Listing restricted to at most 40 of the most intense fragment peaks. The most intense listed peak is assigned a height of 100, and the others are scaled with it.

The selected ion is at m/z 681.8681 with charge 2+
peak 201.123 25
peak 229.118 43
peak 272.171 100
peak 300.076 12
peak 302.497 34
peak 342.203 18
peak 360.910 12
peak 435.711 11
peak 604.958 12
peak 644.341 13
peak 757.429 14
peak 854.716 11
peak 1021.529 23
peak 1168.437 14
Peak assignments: 272.171 is y2+; 644.341 is y6+; 757.429 is y7+; 1021.529 is y9+; 229.118 is b2+; 342.203 is b3+; 201.123 is a2+
Candidate: DLLYTLSGLDPR (prob. 0.90)
Modifications: none; Calculated mass: 1361.7191 Da; Matched intensity: 69%; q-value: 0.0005; Protein: Protogenin (PRTG, Q2VWP7); Location: 672-683

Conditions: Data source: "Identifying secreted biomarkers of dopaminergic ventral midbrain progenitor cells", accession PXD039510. Sample from Homo sapiens. Conditions of this sample: method: label-free LC-MS/MS, Q Exactive HF-X. Enzymatic digestion was performed using trypsin. The method of fragmentation was HCD.